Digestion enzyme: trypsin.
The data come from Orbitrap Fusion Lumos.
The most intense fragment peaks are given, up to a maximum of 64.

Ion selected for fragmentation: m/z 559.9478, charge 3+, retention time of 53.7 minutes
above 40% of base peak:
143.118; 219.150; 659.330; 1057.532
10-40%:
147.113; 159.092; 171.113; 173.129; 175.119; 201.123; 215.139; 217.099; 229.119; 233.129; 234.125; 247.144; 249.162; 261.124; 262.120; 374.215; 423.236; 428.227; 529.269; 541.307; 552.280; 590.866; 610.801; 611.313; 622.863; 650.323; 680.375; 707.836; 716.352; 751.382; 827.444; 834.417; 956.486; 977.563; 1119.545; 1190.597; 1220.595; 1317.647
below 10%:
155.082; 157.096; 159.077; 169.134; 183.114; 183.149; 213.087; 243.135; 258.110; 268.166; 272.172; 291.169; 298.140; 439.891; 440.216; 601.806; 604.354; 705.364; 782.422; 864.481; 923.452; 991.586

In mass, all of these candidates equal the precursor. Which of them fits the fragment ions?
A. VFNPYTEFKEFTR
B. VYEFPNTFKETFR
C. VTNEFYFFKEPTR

Candidate A. Series b and y, matched ions: 14 for A, 5 for B and 2 for C.

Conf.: 0.99
Labelled peaks:
  659.330 y10(2+)
  1057.532 y8
  219.150 a2
  175.119 y1
  1220.595 y9
  827.444 y6
  956.486 y7
  247.144 b2
  233.129 int(PY-28)
  529.269 y8(2+)
  552.280 y4
  234.125 int(FN-28)
  716.352 y11(2+)
  262.120 int(FN)
  610.801 y9(2+)
  1317.647 y10
  707.836 y11-17(2+)
  423.236 y3
  680.375 y5
  261.124 int(PY)
  650.323 y10-18(2+)
  439.891 y10(3+)